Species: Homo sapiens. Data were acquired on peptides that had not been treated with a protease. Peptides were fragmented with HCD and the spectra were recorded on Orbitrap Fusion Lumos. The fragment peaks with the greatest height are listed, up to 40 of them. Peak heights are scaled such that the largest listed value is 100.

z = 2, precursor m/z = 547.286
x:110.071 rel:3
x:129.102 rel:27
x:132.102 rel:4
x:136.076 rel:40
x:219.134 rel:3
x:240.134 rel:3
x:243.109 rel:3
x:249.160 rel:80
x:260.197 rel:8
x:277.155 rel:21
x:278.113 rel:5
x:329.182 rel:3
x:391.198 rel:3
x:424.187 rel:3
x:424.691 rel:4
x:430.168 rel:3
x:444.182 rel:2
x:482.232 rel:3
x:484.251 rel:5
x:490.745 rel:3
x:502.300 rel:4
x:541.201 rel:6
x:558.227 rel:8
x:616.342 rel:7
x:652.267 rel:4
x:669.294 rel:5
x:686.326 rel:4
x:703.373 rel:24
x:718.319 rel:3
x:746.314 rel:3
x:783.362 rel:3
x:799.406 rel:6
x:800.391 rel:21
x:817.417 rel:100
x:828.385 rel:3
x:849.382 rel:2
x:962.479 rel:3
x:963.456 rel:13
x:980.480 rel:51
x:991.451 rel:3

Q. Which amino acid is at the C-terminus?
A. L/I (leucine or isoleucine).

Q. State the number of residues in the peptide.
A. A total of 9 residues.

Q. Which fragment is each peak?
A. 132.102 y1 +I | 260.197 y2 +K | 502.300 y4 +NQ | 616.342 y5 +N | 703.373 y6 +S | 817.417 y7 +N | 980.480 y8 +Y | 490.745 y8^2 | 277.155 b2 +IY | 391.198 b3 +N | 962.479 b8 | 799.406 y7-18 | 800.391 y7-17 | 963.456 y8-17 | 482.232 y8-17^2 | 249.160 a2 | 243.109 int. NQ | 278.113 int. YN | 430.168 int. NSNN | 444.182 int. SNNQ | 136.076 imm Y

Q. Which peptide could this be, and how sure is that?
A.
  IYNSNNQKI 99%